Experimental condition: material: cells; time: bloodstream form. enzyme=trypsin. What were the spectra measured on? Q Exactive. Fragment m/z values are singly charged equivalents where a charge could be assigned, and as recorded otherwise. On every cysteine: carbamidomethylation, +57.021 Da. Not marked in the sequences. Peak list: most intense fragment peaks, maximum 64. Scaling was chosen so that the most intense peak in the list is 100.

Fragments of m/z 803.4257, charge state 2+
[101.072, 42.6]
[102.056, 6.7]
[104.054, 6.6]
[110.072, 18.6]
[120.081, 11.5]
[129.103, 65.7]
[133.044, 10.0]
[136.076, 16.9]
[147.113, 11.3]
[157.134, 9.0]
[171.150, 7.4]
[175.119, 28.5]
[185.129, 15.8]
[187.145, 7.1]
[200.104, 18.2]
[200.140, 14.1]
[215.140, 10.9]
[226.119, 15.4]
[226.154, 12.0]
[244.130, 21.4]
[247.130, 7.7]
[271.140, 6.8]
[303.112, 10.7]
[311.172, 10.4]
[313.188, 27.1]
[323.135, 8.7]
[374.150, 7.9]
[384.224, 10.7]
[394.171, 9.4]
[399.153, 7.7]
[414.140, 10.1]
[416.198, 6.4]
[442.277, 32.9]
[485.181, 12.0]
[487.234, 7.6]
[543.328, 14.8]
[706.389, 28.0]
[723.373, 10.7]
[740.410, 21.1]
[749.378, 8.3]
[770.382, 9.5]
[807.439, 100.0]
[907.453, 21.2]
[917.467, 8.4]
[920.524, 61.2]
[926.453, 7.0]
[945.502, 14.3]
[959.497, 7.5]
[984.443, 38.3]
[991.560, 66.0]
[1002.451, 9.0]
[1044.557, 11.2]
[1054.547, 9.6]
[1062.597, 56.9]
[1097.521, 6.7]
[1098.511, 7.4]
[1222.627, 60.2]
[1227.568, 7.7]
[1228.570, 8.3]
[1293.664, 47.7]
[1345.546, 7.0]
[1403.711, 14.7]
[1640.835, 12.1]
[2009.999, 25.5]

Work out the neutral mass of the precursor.
Computed: 1604.837 Da. Method: (m/z − 1.00728) × 2.

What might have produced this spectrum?
LAQACAAITYTPAVR
Posterior probability: 99%

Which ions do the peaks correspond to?
m/z 101.072: Imm-Q
m/z 133.044: Imm-C(cam)
m/z 136.076: Imm-Y
m/z 157.134: a2
m/z 175.119: y1
m/z 185.129: b2
m/z 187.145: int IT-CO
m/z 200.104: int AQ
m/z 215.140: int IT
m/z 271.140: int AQA
m/z 303.112: int ACA
m/z 313.188: b3
m/z 374.150: int ACAA
m/z 384.224: b4
m/z 416.198: int CAAI
m/z 442.277: y4
m/z 543.328: y5
m/z 706.389: y6
m/z 807.439: y7
m/z 920.524: y8
m/z 991.560: y9
m/z 1062.597: y10
m/z 1222.627: y11
m/z 1293.664: y12
m/z 1403.711: y13-H2O

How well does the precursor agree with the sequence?
Calculation gives m/z 803.4245, hence an error of +1.5 ppm.

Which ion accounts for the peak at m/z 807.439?
At m/z 807.439: y7, corresponding to the last 7 residues (TYTPAVR), charge 1+.

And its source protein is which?
G5-interacting protein (Tb11.01.6200, Q381X8), residues 606 to 620.